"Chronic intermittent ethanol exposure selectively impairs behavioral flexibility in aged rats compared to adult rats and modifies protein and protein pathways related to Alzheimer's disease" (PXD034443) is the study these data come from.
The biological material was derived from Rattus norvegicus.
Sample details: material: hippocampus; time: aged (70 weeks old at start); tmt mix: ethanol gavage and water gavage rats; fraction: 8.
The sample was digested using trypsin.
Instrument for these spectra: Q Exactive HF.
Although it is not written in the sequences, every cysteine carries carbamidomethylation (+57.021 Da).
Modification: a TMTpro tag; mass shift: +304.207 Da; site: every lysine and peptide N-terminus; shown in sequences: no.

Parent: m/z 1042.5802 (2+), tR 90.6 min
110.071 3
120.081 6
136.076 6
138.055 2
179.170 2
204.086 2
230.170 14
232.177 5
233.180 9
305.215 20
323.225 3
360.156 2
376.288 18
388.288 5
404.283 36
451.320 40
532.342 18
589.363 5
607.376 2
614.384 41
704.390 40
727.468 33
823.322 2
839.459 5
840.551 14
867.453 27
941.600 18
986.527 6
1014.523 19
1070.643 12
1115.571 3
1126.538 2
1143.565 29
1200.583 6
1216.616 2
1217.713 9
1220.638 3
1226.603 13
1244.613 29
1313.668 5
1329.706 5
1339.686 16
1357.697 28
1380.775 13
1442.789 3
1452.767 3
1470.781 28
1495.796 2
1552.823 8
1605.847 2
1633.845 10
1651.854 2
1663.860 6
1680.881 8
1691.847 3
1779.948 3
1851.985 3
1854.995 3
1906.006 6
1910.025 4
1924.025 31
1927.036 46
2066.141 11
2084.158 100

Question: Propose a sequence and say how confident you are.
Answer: VQGDYFETLLYK (secure, 99%)

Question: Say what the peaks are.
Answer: y1 = 451.320, y2 = 614.384, y3 = 727.468, y4 = 840.551, y5 = 941.600, y6 = 1070.643, y7 = 1217.713, y8 = 1380.775, y9 = 1495.796, y10 = 1552.823, y11 = 1680.881, b1 = 404.283, b2 = 532.342, b3 = 589.363, b4 = 704.390, b5 = 867.453, b6 = 1014.523, b7 = 1143.565, b8 = 1244.613, b9 = 1357.697, b10 = 1470.781, b11 = 1633.845, y11-NH3 = 1663.860, b7-NH3 = 1126.538, b8-H2O = 1226.603, b9-H2O = 1339.686, b10-H2O = 1452.767, a1 = 376.288, a5 = 839.459, a6 = 986.527, a7 = 1115.571, a8 = 1216.616, a9 = 1329.706, a10 = 1442.789, a11 = 1605.847, precursor = 2084.158, imm(F) = 120.081, imm(Y) = 136.076, cleaved tag = 305.215

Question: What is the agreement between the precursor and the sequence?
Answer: By calculation the m/z is 1042.5816, which means an error of -1.4 ppm.

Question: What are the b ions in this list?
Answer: b1, b2, b3, b4, b5, b6, b7, b8, b9, b10 and b11.

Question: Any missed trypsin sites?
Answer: Missed cleavages: none.

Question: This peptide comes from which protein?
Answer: Fam91a1 protein (Fam91a1, B2RYP3), residues 246 to 257.